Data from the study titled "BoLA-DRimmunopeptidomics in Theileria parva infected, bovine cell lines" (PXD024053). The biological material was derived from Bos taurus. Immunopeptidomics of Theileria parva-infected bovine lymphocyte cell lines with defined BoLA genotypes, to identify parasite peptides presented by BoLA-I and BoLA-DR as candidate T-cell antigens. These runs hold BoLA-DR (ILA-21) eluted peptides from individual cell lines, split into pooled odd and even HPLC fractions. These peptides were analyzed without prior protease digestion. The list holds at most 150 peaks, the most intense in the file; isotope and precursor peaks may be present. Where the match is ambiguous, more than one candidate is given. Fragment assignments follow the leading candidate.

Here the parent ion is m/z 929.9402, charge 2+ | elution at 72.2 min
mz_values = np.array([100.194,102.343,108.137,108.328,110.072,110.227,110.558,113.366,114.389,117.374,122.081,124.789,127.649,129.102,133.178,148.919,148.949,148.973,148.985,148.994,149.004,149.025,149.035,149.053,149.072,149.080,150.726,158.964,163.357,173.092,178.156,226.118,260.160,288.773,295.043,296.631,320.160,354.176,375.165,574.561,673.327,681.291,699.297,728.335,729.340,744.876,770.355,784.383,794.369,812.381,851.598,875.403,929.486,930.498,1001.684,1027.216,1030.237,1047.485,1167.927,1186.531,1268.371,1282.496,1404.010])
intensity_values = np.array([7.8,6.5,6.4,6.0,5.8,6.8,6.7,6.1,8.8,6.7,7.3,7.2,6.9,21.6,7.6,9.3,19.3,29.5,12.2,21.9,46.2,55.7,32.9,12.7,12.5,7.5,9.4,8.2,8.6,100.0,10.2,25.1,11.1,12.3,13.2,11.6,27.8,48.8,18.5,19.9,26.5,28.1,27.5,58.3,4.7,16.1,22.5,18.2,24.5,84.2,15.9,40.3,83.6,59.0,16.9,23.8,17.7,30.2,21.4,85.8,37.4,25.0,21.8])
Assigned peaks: y2 +PG = 173.092; y3 +F = 320.160; y6 +PQQ = 673.327; y9 +PYN = 1047.485; b6 = 699.297; b7 +I = 812.381; b10 +PYN = 1186.531; b6-H2O = 681.291; b7-H2O = 794.369; a7 = 784.383; int. PQQ = 354.176; int. PYN = 375.165; int. PYNPQQ = 728.335; int. PYNPQQ 13C = 729.340
Hits:
  TPYSSYIPYNPQQFPG (90%)
Mods: none | Molecular formula: C88H119N19O26 | Theoretical neutral mass: 1857.8574 Da | Mass error: +4.6 ppm | Share of listed intensity explained: 39% | Bonds covered: 5 of 15 | Organism: Bos taurus | Order taken from the database: T1-Y6, P8-N10, P11-Q13, P15-G16